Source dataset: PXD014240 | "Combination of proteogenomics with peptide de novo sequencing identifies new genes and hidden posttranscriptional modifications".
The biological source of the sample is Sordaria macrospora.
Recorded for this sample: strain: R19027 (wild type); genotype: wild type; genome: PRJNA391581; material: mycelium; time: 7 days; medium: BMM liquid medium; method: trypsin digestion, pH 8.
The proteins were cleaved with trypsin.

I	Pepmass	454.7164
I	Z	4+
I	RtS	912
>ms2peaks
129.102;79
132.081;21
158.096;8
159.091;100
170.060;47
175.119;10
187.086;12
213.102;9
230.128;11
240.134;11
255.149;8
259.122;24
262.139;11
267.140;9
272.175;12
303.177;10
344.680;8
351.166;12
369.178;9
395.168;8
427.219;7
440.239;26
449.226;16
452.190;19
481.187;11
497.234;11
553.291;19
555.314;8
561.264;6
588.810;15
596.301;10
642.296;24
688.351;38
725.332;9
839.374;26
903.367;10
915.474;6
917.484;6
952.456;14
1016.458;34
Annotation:
159.091	immonium W
175.119	y1
240.134	b2-H2O
303.177	y2
369.178	b3-H2O
395.168	y6²⁺
440.239	y3
452.190	y7²⁺
497.234	b4-H2O
596.301	b5-H2O
642.296	y5
725.332	y6-CH4SO
839.374	y7-CH4SO
903.367	y7
952.456	y8-CH4SO
1016.458	y8
ID: EKEQVWLNM[+15.9949]SDHQR, 0.99
Chemical formula: C76H118N24O26S | Calculated monoisotopic mass: 1814.8370 Da | Mass error: -0.3 ppm | Bond coverage: 7 of 13 | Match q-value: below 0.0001 | Source protein: NADP-dependent oxidoreductase domain-containing protein (SMACR_01143, A0A8S8ZTS8) | Protein's organism: Sordaria macrospora | Observed mass: 1814.836 Da | Order not fixed by the main ion series: E1-W6, S10-D11